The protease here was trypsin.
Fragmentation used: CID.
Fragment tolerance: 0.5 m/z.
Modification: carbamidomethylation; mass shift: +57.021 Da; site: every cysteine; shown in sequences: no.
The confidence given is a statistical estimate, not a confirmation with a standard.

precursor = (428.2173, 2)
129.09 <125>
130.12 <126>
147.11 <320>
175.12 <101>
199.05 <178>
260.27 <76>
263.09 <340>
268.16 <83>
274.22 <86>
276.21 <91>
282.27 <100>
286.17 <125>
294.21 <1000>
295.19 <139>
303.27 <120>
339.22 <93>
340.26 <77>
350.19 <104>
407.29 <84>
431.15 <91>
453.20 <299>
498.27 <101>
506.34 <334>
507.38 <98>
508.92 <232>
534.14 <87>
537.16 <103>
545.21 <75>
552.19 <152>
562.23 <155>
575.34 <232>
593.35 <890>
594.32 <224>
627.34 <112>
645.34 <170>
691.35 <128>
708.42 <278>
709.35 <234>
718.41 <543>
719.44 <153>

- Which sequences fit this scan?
  * M(+15.99)DSVLFK | very high, 99%

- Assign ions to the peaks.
  129.09 [y1-H2O]; 130.12 [y1-NH3]; 147.11 [y1]; 263.09 [b2]; 276.21 [y2-H2O]; 294.21 [y2]; 350.19 [b3]; 407.29 [y3]; 431.15 [b4-H2O]; 506.34 [y4]; 507.38 [y4 isotope]; 545.21 [b5-NH3]; 562.23 [b5]; 575.34 [y5-H2O]; 593.35 [y5]; 594.32 [y5 isotope]; 691.35 [b6-H2O or y6-NH3]; 708.42 [y6]

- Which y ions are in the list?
  y1, y2, y3, y4, y5 and y6.

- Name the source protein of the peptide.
  Type I restriction enzyme endonuclease subunit (hsdR, Q6MH63, Bdellovibrio bacteriovorus), residues 1 to 7.